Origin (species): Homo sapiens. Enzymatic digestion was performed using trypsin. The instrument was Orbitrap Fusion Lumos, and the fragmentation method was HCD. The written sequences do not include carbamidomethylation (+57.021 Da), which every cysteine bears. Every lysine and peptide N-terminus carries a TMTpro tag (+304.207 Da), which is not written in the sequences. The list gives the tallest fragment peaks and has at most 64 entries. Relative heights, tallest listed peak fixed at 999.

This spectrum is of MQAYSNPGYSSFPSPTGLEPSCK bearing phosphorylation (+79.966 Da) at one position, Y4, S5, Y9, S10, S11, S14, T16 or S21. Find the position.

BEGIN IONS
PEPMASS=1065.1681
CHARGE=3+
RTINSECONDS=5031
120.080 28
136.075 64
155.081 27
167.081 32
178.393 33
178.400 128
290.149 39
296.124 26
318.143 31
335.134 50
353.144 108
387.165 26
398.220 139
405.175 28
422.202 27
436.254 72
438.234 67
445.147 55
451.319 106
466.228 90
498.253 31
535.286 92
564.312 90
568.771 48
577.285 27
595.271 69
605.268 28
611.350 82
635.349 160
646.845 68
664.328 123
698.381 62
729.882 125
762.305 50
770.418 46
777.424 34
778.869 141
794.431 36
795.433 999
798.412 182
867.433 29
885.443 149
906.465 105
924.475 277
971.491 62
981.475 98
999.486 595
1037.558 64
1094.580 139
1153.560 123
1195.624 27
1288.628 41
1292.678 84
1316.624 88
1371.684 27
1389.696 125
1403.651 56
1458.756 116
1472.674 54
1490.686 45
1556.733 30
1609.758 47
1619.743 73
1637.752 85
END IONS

Putting the modification on S14 matches y9(2+) at 646.845, y8 at 1195.624 and y9 at 1292.678; putting it on T16 does not. Take y11(2+) at 778.869, b11 at 1490.686 and b12 at 1637.752: this evidence fits S14 and not S11. S14 fits y11(2+) at 778.869, b10 at 1403.651 and b12 at 1637.752; the alternative, S10, fails to. Result: site S14, MQAYSNPGYSSFPS[+79.9663]PTGLEPSCK.

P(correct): 99%
Fragment annotation: y1 (451.32); y2 (611.35); y3 (698.38); y4 (795.43); y4(2+) (398.22); y5 (924.48); y6 (1037.56); y7 (1094.58); y8 (1195.62); y9 (1292.68); y9(2+) (646.85); y11 (1556.73); y11(2+) (778.87); b1 (436.25); b2 (564.31); b3 (635.35); b4 (798.41); b5 (885.44); b6 (999.49); b8 (1153.56); b9 (1316.62); b10 (1403.65); b11 (1490.69); b12 (1637.75); y4-18 (777.42); y5-18 (906.47); y11-98 (1458.76); y11-98(2+) (729.88); b5-18 (867.43); b6-18 (981.48); b11-18 (1472.67); b12-18 (1619.74); a4 (770.42); a6 (971.49); a9 (1288.63); a12 (1609.76); internal PG (155.08); internal PGY (318.14); internal PGYS (405.18); internal PTGLE (498.25); immonium F (120.08); immonium Y (136.08)